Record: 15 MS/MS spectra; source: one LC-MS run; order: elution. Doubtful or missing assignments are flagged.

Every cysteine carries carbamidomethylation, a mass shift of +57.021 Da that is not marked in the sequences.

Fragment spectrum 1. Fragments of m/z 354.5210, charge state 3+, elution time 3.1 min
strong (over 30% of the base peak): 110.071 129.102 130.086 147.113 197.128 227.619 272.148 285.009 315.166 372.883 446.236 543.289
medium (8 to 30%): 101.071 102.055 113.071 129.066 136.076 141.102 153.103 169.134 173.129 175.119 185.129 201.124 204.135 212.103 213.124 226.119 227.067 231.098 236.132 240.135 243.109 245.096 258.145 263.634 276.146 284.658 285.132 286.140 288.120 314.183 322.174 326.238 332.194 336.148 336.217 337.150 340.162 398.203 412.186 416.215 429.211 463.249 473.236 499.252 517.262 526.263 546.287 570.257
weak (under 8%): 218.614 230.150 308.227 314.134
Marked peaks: 147.113: y1 +K | 332.194: y3 +AN | 258.145: b2 +KE | 315.166: b5++ +ELE | 129.102: y1-H2O | 130.086: y1-NH3 | 314.183: y3-H2O | 416.215: y4-NH3 | 240.135: b2-H2O | 230.150: a2 | 102.055: E immonium
Putative IDs:
#1 KEELETANK | 0.85
#2 anything else | 0.15
Monoisotopic mass: 1060.5401 Da

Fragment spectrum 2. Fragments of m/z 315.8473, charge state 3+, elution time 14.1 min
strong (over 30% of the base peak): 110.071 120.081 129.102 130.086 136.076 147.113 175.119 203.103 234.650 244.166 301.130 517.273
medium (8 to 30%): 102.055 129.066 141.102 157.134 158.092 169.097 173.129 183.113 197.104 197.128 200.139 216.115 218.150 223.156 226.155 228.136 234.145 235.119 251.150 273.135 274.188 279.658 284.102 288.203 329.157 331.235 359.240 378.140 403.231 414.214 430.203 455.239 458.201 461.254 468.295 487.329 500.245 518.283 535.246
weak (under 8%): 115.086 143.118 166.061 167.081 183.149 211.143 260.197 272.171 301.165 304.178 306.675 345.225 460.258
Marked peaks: 147.113: y1 +K | 260.197: y2 +L | 487.329: y4 +VQ | 244.166: y4++ | 235.119: b2 +HP | 129.102: y1-H2O | 130.086: y1-NH3 | 110.071: H immonium
Putative IDs:
#1 HPSHVQLK | 0.60
#2 anything else | 0.40

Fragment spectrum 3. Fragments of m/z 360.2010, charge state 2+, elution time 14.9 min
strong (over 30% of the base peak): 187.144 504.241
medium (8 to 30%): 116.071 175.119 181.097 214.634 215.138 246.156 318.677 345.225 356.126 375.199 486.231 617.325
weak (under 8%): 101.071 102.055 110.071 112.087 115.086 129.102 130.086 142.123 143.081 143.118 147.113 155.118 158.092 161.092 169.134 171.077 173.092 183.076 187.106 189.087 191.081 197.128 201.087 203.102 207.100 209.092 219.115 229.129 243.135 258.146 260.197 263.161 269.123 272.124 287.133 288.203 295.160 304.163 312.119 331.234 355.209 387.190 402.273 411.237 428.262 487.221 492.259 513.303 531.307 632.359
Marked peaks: 147.113: y1 +K | 260.197: y2 +I | 331.234: y3 +A | 402.273: y4 +A | 531.307: y5 +E | 632.359: y6 +T | 189.087: b2 +ST | 129.102: y1-H2O | 130.086: y1-NH3 | 513.303: y5-H2O | 171.077: b2-H2O | 161.092: a2 | 102.055: E immonium
Putative IDs:
#1 STEAAIK | 0.45
#2 STEAALK | 0.45
#3 anything else | 0.10

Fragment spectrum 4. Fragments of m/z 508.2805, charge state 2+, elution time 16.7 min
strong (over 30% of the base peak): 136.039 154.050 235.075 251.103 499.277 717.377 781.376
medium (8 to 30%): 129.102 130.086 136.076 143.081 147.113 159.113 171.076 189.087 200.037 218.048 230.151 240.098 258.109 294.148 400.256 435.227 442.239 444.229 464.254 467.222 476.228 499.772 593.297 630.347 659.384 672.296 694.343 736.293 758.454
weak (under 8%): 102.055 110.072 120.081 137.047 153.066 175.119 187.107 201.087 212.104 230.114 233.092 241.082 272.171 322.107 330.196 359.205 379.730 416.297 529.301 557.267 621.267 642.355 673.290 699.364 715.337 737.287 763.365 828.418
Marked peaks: 147.113: y1 +K | 416.297: y3 +LR | 659.384: y5 +NE | 330.196: y5++ | 758.454: y6 +V | 379.730: y6++ | 258.109: b2 +QE | 435.227: b7++ | 129.102: y1-H2O | 130.086: y1-NH3 | 642.355: y5-NH3 | 240.098: b2-H2O | 241.082: b2-NH3 | 230.114: a2 | 499.277: p-H2O++ | 499.772: p-NH3++ | 102.055: E immonium
Putative IDs:
#1 QEVNELRK | 0.98
Monoisotopic mass: 1014.5458 Da

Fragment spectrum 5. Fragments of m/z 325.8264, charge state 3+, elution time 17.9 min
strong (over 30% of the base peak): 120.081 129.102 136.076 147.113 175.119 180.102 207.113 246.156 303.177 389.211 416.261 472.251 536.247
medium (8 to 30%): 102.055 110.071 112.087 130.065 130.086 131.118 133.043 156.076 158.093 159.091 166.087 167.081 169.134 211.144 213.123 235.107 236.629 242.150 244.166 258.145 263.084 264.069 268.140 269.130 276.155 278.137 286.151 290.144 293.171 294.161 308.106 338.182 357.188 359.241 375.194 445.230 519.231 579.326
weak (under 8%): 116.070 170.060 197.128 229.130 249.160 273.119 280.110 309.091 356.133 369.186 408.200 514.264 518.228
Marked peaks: 175.119: y1 +R | 246.156: y2 +A | 375.194: y3 +E | 286.151: b2 +ER | 158.093: y1-NH3 | 229.130: y2-NH3 | 357.188: y3-H2O | 268.140: b2-H2O | 269.130: b2-NH3 | 102.055: a1 | 112.087: R-NH3 immonium | 159.091: W immonium
Putative IDs:
#1 EREWEAR | 0.90
Monoisotopic mass: 974.4570 Da

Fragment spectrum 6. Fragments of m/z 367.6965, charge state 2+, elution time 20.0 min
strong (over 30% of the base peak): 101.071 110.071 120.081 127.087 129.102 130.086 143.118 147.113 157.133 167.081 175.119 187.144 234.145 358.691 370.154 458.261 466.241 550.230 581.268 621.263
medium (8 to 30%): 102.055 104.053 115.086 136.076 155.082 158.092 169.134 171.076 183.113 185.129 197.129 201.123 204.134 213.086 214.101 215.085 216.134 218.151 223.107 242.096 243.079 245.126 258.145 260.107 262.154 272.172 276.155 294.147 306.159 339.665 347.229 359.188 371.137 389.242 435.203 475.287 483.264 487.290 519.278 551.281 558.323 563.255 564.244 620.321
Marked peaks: 147.113: y1 +K | 234.145: y2 +S | 475.287: y5 +LGA | 260.107: b2 +QM | 129.102: y1-H2O | 130.086: y1-NH3 | 216.134: y2-H2O | 458.261: y5-NH3 | 242.096: b2-H2O | 243.079: b2-NH3 | 101.071: a1 | 358.691: p-H2O++ | 359.188: p-NH3++ | 104.053: M immonium
Putative IDs:
#1 QMLGASK | 0.85
#2 anything else | 0.15
Monoisotopic mass: 733.3793 Da

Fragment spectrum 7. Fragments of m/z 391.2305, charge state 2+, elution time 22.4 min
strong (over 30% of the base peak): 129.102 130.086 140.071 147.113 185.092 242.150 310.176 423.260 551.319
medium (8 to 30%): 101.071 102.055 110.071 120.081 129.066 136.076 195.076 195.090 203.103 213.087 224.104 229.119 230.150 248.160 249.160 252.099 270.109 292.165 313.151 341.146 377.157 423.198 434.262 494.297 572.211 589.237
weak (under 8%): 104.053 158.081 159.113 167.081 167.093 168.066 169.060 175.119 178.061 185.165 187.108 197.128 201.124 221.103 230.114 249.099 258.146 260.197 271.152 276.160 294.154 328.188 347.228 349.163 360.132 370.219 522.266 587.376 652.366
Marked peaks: 147.113: y1 +K | 260.197: y2 +L | 587.376: y5 +VEV | 195.090: b2 +GH | 294.154: b3 +V | 423.198: b4 +E | 522.266: b5 +V | 129.102: y1-H2O | 130.086: y1-NH3 | 167.093: a2 | 310.176: internal VEV-H2O | 328.188: internal VEV | 102.055: E immonium | 110.071: H immonium
Putative IDs:
#1 GHVEVLK | 0.95
Monoisotopic mass: 780.4494 Da

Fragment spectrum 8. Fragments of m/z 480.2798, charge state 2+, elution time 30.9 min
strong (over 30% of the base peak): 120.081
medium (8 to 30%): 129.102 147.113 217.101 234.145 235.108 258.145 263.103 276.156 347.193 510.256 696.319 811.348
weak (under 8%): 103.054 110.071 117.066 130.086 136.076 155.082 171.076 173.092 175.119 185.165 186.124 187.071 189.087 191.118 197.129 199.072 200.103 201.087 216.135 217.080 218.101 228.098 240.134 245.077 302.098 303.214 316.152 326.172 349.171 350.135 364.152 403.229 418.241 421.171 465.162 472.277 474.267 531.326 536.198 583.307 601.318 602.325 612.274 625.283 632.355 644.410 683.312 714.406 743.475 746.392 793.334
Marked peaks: 147.113: y1 +K | 303.214: y2 +R | 418.241: y3 +D | 531.326: y4 +L | 644.410: y5 +I | 743.475: y6 +V | 217.080: b2 +TD | 316.152: b3 +V | 129.102: y1-H2O | 130.086: y1-NH3 | 199.072: b2-H2O | 189.087: a2
Putative IDs:
#1 TDVILDRK | 0.90
Monoisotopic mass: 958.5447 Da
Likely co-fragmented peptide: FDADYAEK, 2+, precursor 479.71. Ions: 263.103: b2 | 276.156: y2 | 347.193: y3 | 510.256: y4 | 625.283: y5 | 696.319: y6 | 811.348: y7

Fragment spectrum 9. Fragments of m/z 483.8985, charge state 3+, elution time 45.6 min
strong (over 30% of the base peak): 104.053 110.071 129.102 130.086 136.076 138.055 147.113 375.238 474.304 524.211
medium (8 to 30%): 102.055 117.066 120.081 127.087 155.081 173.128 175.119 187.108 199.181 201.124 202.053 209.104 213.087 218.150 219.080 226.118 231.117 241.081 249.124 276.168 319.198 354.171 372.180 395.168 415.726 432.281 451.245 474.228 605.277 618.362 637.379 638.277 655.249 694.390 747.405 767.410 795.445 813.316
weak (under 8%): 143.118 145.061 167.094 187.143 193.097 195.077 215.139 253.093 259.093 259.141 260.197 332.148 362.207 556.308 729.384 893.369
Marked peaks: 175.119: y1 +R | 276.168: y2 +T | 375.238: y3 +V | 474.304: y4 +V | 694.390: y6 +GY | 795.445: y7 +T | 209.104: b2 +HA | 395.168: b4 +DA | 524.211: b5 +E | 655.249: b6 +M | 813.316: b8 +TG | 259.141: y2-NH3 | 362.207: internal YVV | 102.055: E immonium | 104.053: M immonium | 110.071: H immonium | 136.076: Y immonium
Putative IDs:
#1 HADAEMTGYVVTR | 0.99
Monoisotopic mass: 1448.6718 Da

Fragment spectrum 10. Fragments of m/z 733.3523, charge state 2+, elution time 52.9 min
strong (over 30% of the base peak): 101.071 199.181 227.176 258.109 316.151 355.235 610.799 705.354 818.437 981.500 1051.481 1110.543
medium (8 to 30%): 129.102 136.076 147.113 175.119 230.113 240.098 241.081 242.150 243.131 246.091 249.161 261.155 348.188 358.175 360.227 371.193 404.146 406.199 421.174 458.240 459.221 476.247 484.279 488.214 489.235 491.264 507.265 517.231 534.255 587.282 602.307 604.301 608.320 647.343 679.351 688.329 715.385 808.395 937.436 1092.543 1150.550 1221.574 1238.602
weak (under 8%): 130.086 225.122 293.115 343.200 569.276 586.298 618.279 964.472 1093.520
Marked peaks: 175.119: y1 +R | 507.265: y4 +GQF | 608.320: y5 +T | 679.351: y6 +A | 808.395: y7 +E | 937.436: y8 +E | 1051.481: y9 +N | 1150.550: y10 +V | 316.151: b3 +SDL | 101.071: Q immonium
Putative IDs:
#1 SDLVNEEATGQFR | 0.90
Monoisotopic mass: 1464.6845 Da
Likely co-fragmented peptide: ILQEYITQQSNK, 2+, precursor 732.89. Ions: 147.113: y1 | 227.176: b2 | 261.155: y2 | 348.188: y3 | 355.235: b3 | 476.247: y4 | 484.279: b4 | 604.301: y5 | 647.343: b5 | 705.354: y6 | 818.437: y7 | 981.500: y8 | 1110.543: y9 | 1238.602: y10

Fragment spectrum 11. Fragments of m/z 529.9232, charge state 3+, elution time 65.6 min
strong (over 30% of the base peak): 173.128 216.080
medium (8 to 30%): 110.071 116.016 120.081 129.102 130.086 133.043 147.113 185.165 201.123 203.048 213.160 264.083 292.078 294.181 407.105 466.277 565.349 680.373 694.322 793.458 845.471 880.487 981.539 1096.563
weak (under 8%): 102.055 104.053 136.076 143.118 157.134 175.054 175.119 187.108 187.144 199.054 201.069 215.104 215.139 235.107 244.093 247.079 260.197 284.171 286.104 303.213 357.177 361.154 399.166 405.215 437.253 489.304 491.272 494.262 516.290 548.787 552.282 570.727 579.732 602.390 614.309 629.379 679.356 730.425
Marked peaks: 147.113: y1 +K | 303.213: y2 +R | 466.277: y3 +Y | 565.349: y4 +V | 680.373: y5 +D | 793.458: y6 +L | 880.487: y7 +S | 981.539: y8 +T | 491.272: y8++ | 1096.563: y9 +D | 548.787: y9++ | 614.309: y10++ +M | 694.322: y11++ +C | 201.123: b2 +SL | 361.154: b3 +C | 129.102: y1-H2O | 130.086: y1-NH3 | 173.128: a2 | 187.108: internal DV-CO | 215.104: internal DV | 264.083: internal CM-CO | 292.078: internal CM | 407.105: internal CMD | 104.053: M immonium | 133.043: C(cam) immonium | 136.076: Y immonium
Putative IDs:
#1 SLCMDTSLDVYRK | 0.99
Monoisotopic mass: 1586.7433 Da

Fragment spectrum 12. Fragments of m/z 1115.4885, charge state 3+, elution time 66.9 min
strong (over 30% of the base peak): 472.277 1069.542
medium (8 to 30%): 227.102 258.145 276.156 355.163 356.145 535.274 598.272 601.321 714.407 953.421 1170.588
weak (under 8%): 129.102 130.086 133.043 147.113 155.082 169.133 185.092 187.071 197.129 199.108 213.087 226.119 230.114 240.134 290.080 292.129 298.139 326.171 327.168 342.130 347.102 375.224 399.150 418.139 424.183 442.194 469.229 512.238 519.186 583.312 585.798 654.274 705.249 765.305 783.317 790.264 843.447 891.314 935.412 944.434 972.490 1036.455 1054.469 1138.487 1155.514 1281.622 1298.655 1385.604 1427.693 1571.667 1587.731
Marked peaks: 147.113: y1 +K | 276.156: y2 +E | 375.224: y3 +V | 472.277: y4 +P | 601.321: y5 +E | 714.407: y6 +L | 843.447: y7 +E | 972.490: y8 +E | 1069.542: y9 +P | 535.274: y9++ | 1170.588: y10 +T | 585.798: y10++ | 1298.655: y11 +Q | 1427.693: y12 +E | 1587.731: y13 +C | 155.082: b2 +GP | 226.119: b3 +A | 355.163: b4 +E | 442.194: b5 +S | 654.274: b7 +PD | 783.317: b8 +E | 953.421: b10 +GI | 1054.469: b11 +T | 1155.514: b12 +T | 1385.604: b14 +TE | 1571.667: b16 +GE | 129.102: y1-H2O | 130.086: y1-NH3 | 258.145: y2-H2O | 583.312: y5-H2O | 1281.622: y11-NH3 | 424.183: b5-H2O | 765.305: b8-H2O | 935.412: b10-H2O | 1036.455: b11-H2O | 327.168: a4 | 169.133: internal PV-CO | 185.092: internal SP | 187.071: internal EG | 197.129: internal PV | 199.108: internal TP | 213.087: internal PD | 227.102: internal PE | 230.114: internal QT | 290.080: internal EC | 298.139: internal PAE | 326.171: internal EPV | 342.130: internal PDE | 347.102: internal GEC | 356.145: internal PEE | 399.150: internal PDEG | 418.139: internal CEQ | 469.229: internal PEEL | 512.238: internal PDEGI | 519.186: internal CEQT | 598.272: internal PEELE | 133.043: C(cam) immonium
Putative IDs:
#1 GPAESPDEGITTTEGEGECEQTPEELEPVEK | 0.99
Monoisotopic mass: 3343.4409 Da

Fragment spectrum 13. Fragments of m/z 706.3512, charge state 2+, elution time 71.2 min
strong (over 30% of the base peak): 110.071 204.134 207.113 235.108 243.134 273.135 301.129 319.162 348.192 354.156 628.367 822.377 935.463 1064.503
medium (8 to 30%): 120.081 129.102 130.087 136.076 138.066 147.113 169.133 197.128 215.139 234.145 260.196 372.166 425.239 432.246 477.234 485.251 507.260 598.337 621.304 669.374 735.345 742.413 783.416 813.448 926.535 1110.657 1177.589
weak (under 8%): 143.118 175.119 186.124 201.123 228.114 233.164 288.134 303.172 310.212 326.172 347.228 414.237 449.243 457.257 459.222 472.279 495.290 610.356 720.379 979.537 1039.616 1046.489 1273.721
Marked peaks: 147.113: y1 +K | 234.145: y2 +S | 347.228: y3 +L | 507.260: y4 +C | 621.304: y5 +N | 735.345: y6 +N | 822.377: y7 +S | 935.463: y8 +I | 1064.503: y9 +E | 1177.589: y10 +I | 235.108: b2 +SF | 348.192: b3 +I | 477.234: b4 +E | 129.102: y1-H2O | 130.087: y1-NH3 | 1046.489: y9-H2O | 459.222: b4-H2O | 207.113: a2 | 449.243: a4 | 120.081: F immonium
Putative IDs:
#1 SFIEISNNCLSK | 0.99
Monoisotopic mass: 1410.6813 Da

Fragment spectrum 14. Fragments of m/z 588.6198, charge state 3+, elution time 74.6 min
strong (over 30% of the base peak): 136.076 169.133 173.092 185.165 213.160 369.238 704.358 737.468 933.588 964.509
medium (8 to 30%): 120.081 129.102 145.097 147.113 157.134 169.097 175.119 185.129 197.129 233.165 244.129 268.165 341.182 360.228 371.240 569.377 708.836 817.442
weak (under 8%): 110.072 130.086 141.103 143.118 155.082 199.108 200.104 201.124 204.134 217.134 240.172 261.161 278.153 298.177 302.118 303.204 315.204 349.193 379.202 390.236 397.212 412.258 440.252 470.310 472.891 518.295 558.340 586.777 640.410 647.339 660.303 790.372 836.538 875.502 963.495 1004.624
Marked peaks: 147.113: y1 +K | 278.153: y2 +M | 349.193: y3 +A | 586.777: y11++ | 660.303: y12++ +F | 708.836: y13++ +P | 472.891: y13+++ | 790.372: y14++ +Y | 185.129: b2 +AI | 129.102: y1-H2O | 130.086: y1-NH3 | 157.134: a2 | 110.072: H immonium | 120.081: F immonium | 136.076: Y immonium
Putative IDs:
#1 AIYPFDGHNEGTLAMK | 0.90
Monoisotopic mass: 1762.8349 Da
Likely co-fragmented peptide: LVFLGEQSVGK, 2+, precursor 588.84. Ions: 204.134: y2 | 213.160: b2 | 303.204: y3 | 360.228: b3 | 390.236: y4 | 518.295: y5 | 647.339: y6 | 704.358: y7 | 817.442: y8 | 964.509: y9

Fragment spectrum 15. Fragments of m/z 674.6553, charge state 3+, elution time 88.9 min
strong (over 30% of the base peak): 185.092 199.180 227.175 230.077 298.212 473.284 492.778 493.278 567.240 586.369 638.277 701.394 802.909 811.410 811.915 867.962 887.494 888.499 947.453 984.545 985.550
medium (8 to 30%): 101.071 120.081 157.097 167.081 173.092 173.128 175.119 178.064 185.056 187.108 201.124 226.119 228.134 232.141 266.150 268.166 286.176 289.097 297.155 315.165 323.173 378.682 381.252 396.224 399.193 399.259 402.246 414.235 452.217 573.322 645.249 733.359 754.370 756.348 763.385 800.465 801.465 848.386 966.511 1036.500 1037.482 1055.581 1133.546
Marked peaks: 573.322: y5 | 733.359: y6 +C | 848.386: y7 +D | 947.453: y8 +V | 1133.546: y10 +SV | 230.077: b2 +DN | 645.249: b6-NH3 | 101.071: Q immonium | 120.081: F immonium
Putative IDs:
#1 DNFADVQVSVVDCPDLTK | 0.90
Monoisotopic mass: 2020.9412 Da
Likely co-fragmented peptide: ILATPPQEDAPSVDIANIR, 3+, precursor 674.03. Ions: 175.119: y1 | 227.175: b2 | 298.212: b3 | 399.259: b4 | 402.246: y3 | 473.284: y4 | 586.369: y5 | 701.394: y6 | 800.465: y7 | 887.494: y8 | 984.545: y9 | 1055.581: y10

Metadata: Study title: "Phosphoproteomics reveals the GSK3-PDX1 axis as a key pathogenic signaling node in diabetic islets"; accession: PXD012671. The study covers Homo sapiens and Mus musculus. SDC lysis, single-step reduction/alkylation, tryptic digestion (iST); phosphopeptides enriched with TiO2 (EasyPhos); single-run LC-MS/MS without prefractionation on Q Exactive. The sample: material: pancreatic islets. Digestion protease: trypsin. The instrument in this experiment was Q Exactive; ions were fragmented by HCD.